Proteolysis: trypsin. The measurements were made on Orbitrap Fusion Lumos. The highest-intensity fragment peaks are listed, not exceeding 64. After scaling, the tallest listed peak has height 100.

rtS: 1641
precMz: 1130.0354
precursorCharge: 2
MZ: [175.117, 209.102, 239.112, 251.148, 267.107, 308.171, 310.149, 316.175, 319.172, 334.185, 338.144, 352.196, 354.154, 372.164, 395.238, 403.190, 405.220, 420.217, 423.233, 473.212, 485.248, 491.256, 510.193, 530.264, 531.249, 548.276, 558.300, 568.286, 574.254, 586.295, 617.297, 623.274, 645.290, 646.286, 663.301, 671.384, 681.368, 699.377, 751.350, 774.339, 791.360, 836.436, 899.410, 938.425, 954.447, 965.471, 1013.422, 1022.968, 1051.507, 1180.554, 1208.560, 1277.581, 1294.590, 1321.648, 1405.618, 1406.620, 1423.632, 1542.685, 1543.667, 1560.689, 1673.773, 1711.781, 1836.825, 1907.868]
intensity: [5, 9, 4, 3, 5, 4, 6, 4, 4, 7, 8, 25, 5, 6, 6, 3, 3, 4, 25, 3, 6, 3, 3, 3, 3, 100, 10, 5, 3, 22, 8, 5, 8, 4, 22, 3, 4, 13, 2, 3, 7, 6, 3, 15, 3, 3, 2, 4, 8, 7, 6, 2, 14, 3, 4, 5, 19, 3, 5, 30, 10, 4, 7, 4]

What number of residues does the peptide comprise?
Residue count: 20.

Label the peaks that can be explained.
{"y1": 175.117, "y3": 319.172, "y4": 420.217, "y5": 491.256, "y6": 548.276, "y7": 663.301, "y8": 791.360, "y9": 938.425, "y10": 1051.507, "y11": 1180.554, "y12": 1294.590, "y13": 1423.632, "y14": 1560.689, "y15": 1673.773, "y16": 1836.825, "y17": 1907.868, "y17²⁺": 954.447, "y18²⁺": 1022.968, "b3": 352.196, "b4": 423.233, "b5": 586.295, "b6": 699.377, "b7": 836.436, "b8": 965.471, "b10": 1208.560, "b11": 1321.648, "b14": 1711.781, "y4-NH3": 403.190, "y6-H2O": 530.264, "y6-NH3": 531.249, "y7-H2O": 645.290, "y8-NH3": 774.339, "y13-H2O": 1405.618, "y13-NH3": 1406.620, "y14-H2O": 1542.685, "y14-NH3": 1543.667, "b3-H2O": 334.185, "b4-H2O": 405.220, "b5-H2O": 568.286, "b6-H2O": 681.368, "a4": 395.238, "a5": 558.300, "a6": 671.384, "internal-HA": 209.102, "internal-TH": 239.112, "internal-LH": 251.148, "internal-HE": 267.107, "internal-THA": 310.149, "internal-HAY": 372.164, "internal-THAY": 473.212, "internal-HAYL": 485.248, "internal-HENE": 510.193}

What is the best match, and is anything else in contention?
* LTHAYLHENEIFQN(deam)GATGSR, almost certain

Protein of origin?
8-amino-7-oxononanoate synthase (Fjoh_0814, A5FLR6), residues 49 to 68.

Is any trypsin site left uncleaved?
No site was missed.